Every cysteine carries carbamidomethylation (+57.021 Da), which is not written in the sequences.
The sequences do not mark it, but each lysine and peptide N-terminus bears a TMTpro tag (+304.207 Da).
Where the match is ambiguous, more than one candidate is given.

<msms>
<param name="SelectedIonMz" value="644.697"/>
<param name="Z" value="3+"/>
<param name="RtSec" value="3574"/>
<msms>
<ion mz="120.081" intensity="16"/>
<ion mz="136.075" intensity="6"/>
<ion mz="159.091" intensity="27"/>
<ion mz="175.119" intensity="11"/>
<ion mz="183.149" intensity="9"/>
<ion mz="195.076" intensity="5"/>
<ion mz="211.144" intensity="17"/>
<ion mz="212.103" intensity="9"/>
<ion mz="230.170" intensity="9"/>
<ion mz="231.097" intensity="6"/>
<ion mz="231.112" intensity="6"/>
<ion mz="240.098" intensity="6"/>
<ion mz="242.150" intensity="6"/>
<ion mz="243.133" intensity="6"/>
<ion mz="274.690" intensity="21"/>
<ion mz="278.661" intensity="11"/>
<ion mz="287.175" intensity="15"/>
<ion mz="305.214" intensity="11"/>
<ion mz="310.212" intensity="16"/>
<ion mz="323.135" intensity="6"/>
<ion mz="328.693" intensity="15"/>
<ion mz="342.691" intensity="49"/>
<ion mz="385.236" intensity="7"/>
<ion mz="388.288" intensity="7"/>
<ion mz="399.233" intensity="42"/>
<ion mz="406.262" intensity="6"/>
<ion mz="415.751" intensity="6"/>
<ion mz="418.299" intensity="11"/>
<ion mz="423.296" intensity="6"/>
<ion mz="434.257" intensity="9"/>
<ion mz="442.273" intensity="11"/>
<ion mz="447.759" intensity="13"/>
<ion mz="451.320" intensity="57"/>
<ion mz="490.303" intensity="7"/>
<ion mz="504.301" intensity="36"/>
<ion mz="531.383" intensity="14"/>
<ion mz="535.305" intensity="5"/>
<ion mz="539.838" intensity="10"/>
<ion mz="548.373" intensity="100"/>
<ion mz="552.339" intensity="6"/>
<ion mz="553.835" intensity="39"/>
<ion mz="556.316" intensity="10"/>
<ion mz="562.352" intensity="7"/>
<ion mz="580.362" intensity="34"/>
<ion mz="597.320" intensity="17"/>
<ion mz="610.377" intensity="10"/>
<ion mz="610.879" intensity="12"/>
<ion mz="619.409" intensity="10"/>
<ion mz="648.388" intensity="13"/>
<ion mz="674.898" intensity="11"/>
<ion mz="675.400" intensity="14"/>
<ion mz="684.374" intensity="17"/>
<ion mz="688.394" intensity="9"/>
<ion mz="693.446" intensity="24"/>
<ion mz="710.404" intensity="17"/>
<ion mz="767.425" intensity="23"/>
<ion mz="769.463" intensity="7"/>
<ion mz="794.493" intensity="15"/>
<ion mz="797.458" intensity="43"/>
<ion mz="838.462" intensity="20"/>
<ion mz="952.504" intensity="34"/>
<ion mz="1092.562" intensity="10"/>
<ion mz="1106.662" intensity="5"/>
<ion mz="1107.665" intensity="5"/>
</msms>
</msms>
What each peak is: 451.32 y1 +K, 580.36 y2 +E, 693.45 y3 +L, 794.49 y4 +T, 434.26 b1 +E, 597.32 b2 +Y, 710.40 b3 +L, 767.43 b4 +G, 838.46 b5 +A, 952.50 b6 +N, 562.35 y2-H2O, 406.26 a1, 242.15 int(LGA), 136.08 imm Y, 159.09 imm W, 305.21 intact tag
Possible peptides: {"EYLGANWTLEK": "firm"}
Chemical formula: C77[13C]14H140N16[15N]4O25 | Intensity explained: 30% | Backbone bonds with an ion: 10 of 10 | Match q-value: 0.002 | From protein: Nuclear pore complex protein Nup107 (NUP107, P57740) | Species: Homo sapiens | Precursor neutral mass: 1931.069 Da | Stretches of unproven order: none

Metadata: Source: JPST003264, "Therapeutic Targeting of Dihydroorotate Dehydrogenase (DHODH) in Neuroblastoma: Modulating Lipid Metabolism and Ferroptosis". The sample analysed here came from Homo sapiens. Experimental condition: strain: SK-N-BE(2)C; material: cells; medium: DMEM with 10% fetal bovine serum; mixed conditions: Regorafenib vs DMSO vehicle, DHODH shRNA knockdown vs LacZ control; fraction: fraction 7. For digestion, trypsin was used. Setup: Orbitrap Fusion Lumos, HCD.